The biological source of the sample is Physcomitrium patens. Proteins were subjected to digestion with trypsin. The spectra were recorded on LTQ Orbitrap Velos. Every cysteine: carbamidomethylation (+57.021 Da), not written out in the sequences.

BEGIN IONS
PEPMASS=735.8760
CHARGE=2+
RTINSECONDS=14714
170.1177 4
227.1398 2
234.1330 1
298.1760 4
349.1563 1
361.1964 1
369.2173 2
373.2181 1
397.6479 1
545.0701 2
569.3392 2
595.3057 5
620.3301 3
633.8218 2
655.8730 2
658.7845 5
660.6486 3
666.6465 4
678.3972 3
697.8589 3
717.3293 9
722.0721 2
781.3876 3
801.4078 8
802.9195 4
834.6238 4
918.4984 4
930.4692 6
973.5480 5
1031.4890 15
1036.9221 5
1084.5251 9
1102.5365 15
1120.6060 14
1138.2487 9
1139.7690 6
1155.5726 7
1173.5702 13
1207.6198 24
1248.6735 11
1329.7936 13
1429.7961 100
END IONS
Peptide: [Acetyl]-ALAAATEEVAETPR [99%]
Chemical formula: C62H103N17O24; Calculated mass: 1469.7362 Da; Cleavages seen: 7 of 13; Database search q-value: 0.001; Protein: Histidinol dehydrogenase, chloroplastic (LOC112293173, A0A2K1J762); Species: Physcomitrium patens; Observed mass: 1469.737 Da; Order taken from the database: A1-L2, E8-E11, T12-R14
Marked peaks:
- 227.1398: b2
- 298.1760: b3
- 369.2173: b4
- 373.2181: y3
- 801.4078: y7
- 930.4692: y8
- 1031.4890: y9
- 1084.5251: y10-H2O
- 1102.5365: y10
- 1155.5726: y11-H2O
- 1173.5702: y11